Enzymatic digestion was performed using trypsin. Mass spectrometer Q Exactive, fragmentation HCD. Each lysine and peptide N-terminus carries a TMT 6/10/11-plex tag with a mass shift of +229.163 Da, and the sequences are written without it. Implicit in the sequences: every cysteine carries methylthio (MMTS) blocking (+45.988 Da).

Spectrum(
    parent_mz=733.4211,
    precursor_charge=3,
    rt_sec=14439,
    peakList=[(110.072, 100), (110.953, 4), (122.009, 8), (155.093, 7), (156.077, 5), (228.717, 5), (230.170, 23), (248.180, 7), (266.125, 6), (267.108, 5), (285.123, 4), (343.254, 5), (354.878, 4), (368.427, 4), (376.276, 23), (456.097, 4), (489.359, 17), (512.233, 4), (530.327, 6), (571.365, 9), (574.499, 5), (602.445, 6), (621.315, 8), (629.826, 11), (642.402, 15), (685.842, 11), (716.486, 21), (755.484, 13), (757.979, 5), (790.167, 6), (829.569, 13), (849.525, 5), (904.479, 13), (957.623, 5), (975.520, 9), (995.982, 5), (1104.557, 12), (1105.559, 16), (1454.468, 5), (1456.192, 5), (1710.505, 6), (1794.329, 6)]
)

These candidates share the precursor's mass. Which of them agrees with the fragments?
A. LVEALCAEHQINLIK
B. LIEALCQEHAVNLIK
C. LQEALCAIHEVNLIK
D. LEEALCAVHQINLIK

Chosen: A (LVEALCAEHQINLIK). Tally of matched b and y ions: 14 for A, 5 for B, 5 for C and 9 for D.

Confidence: 99%
Ion assignments: 110.072 is Imm-H, 230.170 is tag ion, 266.125 is internal HQ, 267.108 is internal EH, 343.254 is b1, 376.276 is y1, 489.359 is y2, 571.365 is b3, 602.445 is y3, 621.315 is b9^2, 642.402 is b4, 716.486 is y4, 755.484 is b5, 829.569 is y5, 904.479 is b6, 957.623 is y6, 975.520 is b7, 1104.557 is b8, 1105.559 is b8 iso1